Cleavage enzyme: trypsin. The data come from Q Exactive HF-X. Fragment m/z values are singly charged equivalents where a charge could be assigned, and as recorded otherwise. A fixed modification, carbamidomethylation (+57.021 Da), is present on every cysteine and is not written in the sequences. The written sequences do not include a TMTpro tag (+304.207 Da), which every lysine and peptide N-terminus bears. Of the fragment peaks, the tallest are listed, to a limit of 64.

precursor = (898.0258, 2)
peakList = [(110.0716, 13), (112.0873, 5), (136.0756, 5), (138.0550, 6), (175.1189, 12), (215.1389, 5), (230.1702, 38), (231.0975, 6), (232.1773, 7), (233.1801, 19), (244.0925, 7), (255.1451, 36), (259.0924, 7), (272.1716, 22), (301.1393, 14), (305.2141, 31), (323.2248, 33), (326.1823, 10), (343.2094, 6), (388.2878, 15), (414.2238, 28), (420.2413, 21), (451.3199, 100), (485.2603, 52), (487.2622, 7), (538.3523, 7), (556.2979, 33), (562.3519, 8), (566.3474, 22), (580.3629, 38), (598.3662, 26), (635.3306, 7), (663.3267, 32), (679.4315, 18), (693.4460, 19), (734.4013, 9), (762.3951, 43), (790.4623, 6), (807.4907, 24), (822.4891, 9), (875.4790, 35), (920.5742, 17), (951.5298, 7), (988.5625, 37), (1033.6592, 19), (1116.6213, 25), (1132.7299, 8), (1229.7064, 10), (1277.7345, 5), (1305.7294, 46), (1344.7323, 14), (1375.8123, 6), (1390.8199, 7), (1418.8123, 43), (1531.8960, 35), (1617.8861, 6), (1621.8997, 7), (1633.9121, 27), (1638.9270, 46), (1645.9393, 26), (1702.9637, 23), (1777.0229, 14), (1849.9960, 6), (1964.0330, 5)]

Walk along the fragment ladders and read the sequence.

The precursor at m/z 898.0258 with charge 2+ has a neutral mass of 1794.037 Da.

y fragments, read from the C-terminus, starting with one water and one proton (19.018):
y1 451.3199: +432.3021 = K(+304.21)
y2 566.3474: +115.0275 = D
y3 679.4315: +113.0841 = L/I
y4 807.4907: +128.0592 = Q
y5 920.5742: +113.0835 = L/I
y6 1033.6592: +113.0850 = L/I
y7 1132.7299: +99.0707 = V
y9 1375.8123: +243.0824 = a gap that could be D + Q, or E + N, or G + W
Last y ion to MH+: 419.23 = D with the terminal +304.21

b fragments, read from the N-terminus, starting with one proton (1.007):
b1 420.2413: +419.2340 = D with the terminal +304.21
b3 663.3267: +243.0854 = a gap that could be D + Q, or E + N, or G + W
b4 762.3951: +99.0684 = V
b5 875.4790: +113.0839 = L/I
b6 988.5625: +113.0835 = L/I
b7 1116.6213: +128.0588 = Q
b8 1229.7064: +113.0851 = L/I
b9 1344.7323: +115.0259 = D
Interval from the last b ion to the full peptide (MH+ less H2O): 432.30 = K(+304.21)

Combined: D[243.0854 Da]VLLQLDK. These steps give only the mass of each gap. I and L are not distinguished.

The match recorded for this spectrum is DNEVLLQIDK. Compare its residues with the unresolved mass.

- NE: calculated 243.086, observed 243.0854
Its calculated mass is 1794.038 Da, and the precursor gives 1794.037.

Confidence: 0.99
Peak annotations: y1 = 451.3199, y2 = 566.3474, y3 = 679.4315, y4 = 807.4907, y5 = 920.5742, y6 = 1033.6592, y7 = 1132.7299, y9 = 1375.8123, b1 = 420.2413, b3 = 663.3267, b4 = 762.3951, b5 = 875.4790, b6 = 988.5625, b7 = 1116.6213, b8 = 1229.7064, b9 = 1344.7323, y4-NH3 = 790.4623, a3 = 635.3306, a4 = 734.4013, tag ion = 305.2141